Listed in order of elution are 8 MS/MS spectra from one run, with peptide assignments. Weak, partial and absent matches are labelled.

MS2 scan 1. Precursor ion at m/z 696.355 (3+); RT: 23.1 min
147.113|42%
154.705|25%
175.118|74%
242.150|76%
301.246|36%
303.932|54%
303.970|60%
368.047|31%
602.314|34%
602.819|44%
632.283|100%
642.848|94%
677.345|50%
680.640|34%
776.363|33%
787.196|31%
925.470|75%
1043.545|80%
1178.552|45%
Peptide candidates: no peptide assigned

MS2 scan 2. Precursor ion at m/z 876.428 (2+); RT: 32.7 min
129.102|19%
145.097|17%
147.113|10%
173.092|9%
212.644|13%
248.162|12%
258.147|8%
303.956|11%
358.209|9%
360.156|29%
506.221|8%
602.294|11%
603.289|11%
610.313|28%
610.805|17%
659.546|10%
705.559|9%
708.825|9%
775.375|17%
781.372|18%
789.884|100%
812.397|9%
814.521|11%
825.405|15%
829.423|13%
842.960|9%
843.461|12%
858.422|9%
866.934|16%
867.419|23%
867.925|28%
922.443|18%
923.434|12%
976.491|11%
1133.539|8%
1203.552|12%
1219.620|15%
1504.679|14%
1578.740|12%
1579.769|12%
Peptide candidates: not identified

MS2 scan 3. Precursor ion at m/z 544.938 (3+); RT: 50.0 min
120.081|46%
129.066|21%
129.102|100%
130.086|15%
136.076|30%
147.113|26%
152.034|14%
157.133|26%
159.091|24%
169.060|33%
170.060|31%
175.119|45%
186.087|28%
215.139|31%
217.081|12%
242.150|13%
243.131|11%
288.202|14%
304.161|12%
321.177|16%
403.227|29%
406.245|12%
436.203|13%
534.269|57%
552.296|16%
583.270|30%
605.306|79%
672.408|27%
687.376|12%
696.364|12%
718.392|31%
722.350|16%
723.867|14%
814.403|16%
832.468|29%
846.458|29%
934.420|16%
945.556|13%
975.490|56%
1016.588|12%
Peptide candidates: no confident match
Several fragments fit a peptide of similar m/z: GQDDLKEQLAMVER/3 at m/z 544.60, with 175.12 = y1, 186.09 = b2, 304.16 = y2, 403.23 = y3, 534.27 = y4, 605.31 = y5, 718.39 = y6, 975.49 = y8

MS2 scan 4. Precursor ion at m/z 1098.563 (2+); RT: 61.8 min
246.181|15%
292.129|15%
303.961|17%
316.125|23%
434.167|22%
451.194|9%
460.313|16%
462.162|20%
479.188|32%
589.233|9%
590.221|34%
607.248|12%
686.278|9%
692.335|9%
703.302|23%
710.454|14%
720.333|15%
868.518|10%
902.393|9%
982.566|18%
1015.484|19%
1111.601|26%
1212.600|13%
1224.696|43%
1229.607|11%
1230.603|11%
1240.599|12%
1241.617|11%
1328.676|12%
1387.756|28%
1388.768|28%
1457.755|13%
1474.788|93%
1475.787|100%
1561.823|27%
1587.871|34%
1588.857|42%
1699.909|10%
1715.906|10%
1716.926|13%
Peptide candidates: no reliable match
Several fragments fit a peptide of similar m/z: SGGNYQISYLENSAHLTIVK/2 at m/z 1097.56, with 246.18 = y2, 316.13 = b4, 460.31 = y4, 479.19 = b5, 607.25 = b6, 710.45 = y6, 720.33 = b7, 982.57 = y9, 1224.70 = y11, 1387.76 = y12, 1474.79 = y13, 1587.87 = y14

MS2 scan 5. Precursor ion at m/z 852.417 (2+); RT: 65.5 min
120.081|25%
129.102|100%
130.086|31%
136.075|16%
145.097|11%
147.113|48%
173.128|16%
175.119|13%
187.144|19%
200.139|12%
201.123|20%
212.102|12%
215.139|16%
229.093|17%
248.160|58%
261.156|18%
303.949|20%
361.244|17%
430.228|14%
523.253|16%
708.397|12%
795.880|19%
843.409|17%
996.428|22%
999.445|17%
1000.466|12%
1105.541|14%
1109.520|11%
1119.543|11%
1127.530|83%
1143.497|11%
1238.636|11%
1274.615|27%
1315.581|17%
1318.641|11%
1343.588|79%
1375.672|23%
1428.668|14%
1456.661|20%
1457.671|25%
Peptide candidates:
#1 IERLDTDDLDEIEK, 75%
Peak labels: 129.10 = y1-H2O, 130.09 = y1-NH3, 147.11 = y1, 215.14 = a2, 795.88 = y13^2, 843.41 = b7, 1315.58 = b11, 1428.67 = b12

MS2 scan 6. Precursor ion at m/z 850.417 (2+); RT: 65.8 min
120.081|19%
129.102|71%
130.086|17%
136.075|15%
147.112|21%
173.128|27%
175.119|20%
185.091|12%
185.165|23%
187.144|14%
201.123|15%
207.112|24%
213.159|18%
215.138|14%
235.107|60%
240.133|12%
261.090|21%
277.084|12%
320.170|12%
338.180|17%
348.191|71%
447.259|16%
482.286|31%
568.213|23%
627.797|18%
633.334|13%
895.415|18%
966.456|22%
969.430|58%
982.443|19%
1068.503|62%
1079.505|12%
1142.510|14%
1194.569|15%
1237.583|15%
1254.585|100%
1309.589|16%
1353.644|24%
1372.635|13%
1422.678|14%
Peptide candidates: unassigned

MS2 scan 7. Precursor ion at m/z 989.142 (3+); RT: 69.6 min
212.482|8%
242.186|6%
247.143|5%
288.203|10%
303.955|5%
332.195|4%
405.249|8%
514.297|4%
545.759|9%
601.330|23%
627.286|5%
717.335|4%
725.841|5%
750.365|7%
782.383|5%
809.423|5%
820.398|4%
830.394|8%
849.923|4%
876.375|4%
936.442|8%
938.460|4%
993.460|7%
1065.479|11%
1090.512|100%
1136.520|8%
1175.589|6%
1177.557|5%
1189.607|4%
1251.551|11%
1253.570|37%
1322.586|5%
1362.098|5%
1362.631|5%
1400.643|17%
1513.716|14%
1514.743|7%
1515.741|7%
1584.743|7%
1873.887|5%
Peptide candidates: no peptide assigned

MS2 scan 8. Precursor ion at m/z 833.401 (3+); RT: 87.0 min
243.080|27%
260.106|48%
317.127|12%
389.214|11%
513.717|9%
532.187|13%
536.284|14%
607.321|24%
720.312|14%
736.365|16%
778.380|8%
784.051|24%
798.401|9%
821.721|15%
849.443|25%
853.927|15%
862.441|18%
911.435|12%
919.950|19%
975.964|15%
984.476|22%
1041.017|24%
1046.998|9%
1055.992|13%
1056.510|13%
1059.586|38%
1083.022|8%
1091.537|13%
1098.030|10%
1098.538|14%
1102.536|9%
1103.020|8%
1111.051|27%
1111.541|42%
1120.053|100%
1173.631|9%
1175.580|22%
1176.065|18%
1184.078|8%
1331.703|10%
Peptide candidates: no confident match

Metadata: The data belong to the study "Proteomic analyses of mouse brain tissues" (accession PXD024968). The sample comes from Mus musculus. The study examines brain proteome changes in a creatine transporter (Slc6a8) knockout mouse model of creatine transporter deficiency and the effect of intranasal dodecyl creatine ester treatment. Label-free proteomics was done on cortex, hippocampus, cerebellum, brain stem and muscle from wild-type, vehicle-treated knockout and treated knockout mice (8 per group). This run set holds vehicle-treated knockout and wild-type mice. Digestion enzyme: trypsin. Spectra from Q Exactive HF, fragmentation method HCD.